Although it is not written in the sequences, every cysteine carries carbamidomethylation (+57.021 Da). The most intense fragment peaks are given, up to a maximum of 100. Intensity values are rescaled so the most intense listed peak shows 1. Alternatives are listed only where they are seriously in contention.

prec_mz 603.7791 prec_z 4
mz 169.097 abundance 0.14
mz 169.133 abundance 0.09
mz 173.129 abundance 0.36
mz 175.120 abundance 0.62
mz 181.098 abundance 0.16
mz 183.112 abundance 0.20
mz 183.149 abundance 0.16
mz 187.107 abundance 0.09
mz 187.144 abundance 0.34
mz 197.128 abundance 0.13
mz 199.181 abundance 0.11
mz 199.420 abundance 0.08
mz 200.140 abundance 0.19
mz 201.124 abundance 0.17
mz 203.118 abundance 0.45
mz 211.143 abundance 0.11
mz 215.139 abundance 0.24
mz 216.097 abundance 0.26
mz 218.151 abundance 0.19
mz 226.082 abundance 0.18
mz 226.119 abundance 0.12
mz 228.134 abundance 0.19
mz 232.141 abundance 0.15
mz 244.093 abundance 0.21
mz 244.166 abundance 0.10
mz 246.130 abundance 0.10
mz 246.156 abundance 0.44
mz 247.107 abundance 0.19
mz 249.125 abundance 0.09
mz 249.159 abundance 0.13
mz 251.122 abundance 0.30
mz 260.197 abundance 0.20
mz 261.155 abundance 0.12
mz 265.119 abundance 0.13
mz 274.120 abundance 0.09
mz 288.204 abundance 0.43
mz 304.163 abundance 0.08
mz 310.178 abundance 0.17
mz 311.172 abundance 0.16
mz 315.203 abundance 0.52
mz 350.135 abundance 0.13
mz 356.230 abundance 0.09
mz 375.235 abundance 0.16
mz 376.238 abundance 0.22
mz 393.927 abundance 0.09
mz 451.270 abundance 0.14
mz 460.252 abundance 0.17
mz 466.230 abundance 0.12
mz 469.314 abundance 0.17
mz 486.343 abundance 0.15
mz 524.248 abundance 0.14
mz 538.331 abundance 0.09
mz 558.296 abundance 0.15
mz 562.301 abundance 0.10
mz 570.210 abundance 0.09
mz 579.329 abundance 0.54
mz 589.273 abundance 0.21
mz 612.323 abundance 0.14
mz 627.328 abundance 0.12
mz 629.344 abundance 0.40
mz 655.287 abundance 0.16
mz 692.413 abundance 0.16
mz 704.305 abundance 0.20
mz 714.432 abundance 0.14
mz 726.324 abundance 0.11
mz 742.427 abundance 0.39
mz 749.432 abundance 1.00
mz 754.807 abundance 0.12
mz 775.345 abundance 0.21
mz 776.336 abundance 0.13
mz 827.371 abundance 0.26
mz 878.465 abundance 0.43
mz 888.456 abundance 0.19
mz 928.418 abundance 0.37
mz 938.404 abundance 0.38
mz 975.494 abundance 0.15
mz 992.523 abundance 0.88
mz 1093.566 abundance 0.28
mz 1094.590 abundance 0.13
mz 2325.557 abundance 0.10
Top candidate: KLNLCLYCGTGGHYADNCPAK
Estimated confidence: 99%
Elemental formula: C102H158N30O32S3
Precursor mass error: +2.2 ppm
Share of listed intensity explained: 20%
Bond coverage: 10 of 20
From protein: Retrotransposon-derived protein PEG10 (PEG10, Q86TG7)
Protein positions: 291-311
Measured neutral mass: 2411.087 Da
Marked peaks:
y2-H2O	200.140
y2-NH3	201.124
y2	218.151
y3	315.203
b3	356.230
b4	469.314
y5	589.273
b5-NH3	612.323
b5	629.344
y6	704.305
a6	714.432
b6	742.427
y7	775.345
y8	938.404

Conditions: The material is from Homo sapiens. Proteins were proteolysed with trypsin. Which instrument and fragmentation? Q Exactive and HCD.